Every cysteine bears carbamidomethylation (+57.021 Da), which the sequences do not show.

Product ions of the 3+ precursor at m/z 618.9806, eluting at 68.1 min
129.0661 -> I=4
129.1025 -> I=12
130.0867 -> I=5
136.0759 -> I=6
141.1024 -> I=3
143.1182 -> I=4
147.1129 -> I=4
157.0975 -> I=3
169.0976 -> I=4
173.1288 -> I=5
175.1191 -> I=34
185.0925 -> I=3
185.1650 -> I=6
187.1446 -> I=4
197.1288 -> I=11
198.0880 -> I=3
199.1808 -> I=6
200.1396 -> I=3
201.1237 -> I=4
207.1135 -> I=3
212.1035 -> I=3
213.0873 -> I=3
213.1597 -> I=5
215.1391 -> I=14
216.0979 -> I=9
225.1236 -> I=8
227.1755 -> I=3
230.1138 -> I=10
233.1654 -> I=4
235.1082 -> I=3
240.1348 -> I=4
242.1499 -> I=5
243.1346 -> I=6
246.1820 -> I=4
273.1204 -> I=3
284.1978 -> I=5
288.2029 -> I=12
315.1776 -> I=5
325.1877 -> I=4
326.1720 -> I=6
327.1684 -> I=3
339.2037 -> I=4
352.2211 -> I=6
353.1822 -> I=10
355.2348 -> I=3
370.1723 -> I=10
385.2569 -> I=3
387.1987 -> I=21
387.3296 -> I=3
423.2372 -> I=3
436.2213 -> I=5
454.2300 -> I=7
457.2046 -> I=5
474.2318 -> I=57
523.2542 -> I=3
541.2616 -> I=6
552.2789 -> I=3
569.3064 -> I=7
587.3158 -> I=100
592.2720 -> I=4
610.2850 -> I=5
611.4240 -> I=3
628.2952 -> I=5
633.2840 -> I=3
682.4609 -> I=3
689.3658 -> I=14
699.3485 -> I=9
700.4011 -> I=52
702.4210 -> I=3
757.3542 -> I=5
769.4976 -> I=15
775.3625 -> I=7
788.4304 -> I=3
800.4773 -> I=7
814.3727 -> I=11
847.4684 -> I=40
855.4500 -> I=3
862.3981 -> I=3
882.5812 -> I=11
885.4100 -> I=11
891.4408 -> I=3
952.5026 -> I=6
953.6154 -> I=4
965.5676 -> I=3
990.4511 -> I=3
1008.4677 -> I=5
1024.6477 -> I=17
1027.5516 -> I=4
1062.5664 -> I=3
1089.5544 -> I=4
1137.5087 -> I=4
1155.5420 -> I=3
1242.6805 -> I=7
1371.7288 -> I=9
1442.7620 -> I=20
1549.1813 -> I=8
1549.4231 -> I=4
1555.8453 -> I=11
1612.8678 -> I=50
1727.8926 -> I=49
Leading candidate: ELTQSSFSQFLLSPDR (prob. 0.99)
Modified residues: none | Elemental formula: C82H127N21O28 | Monoisotopic mass: 1853.9159 Da | Mass error: +2.2 ppm | Matched intensity: 49% | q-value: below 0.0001 | Order not shown by the fragments: E1-L2, T3-F7, S8-Q9, P14-D15
Identified fragments: SP-CO internal (157.0975) | LS-CO internal (173.1288) | y1 (175.1191) | SP internal (185.0925) | QS-H2O internal (198.0880) | LL-CO internal (199.1808) | LS internal (201.1237) | SF-CO internal (207.1135) | TQ-H2O internal (212.1035) | PD internal (213.0873) | a2 (215.1391) | QS internal (216.0979) | b2-H2O (225.1236) | LL internal (227.1755) | TQ internal (230.1138) | SF internal (235.1082) | b2 (243.1346) | y2-NH3 (273.1204) | b3-H2O (326.1720) | y3-NH3 (370.1723) | y3 (387.1987) | b4-H2O (454.2300) | y4-NH3 (457.2046) | y4 (474.2318) | b5-H2O (541.2616) | y5-H2O (569.3064) | y5 (587.3158) | b6-H2O (628.2952) | y6 (700.4011) | b7-H2O (775.3625) | y7 (847.4684) | b8-H2O (862.3981) | b9-H2O (990.4511) | b9 (1008.4677) | y9 (1062.5664) | b10 (1155.5420)
Likely interfering peptide: IVAALSAIIPIR, charge 2, m/z 618.91; its peaks: b2 (213.1597) | b3 (284.1978) | y2 (288.2029) | b4 (355.2348) | y3 (385.2569) | y5 (611.4240) | y6 (682.4609) | y7 (769.4976) | y8 (882.5812) | y9 (953.6154) | y10 (1024.6477)

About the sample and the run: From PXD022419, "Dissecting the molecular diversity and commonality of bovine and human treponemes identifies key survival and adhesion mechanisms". The proteins were cleaved with trypsin. Mass spectrometer used: Q Exactive.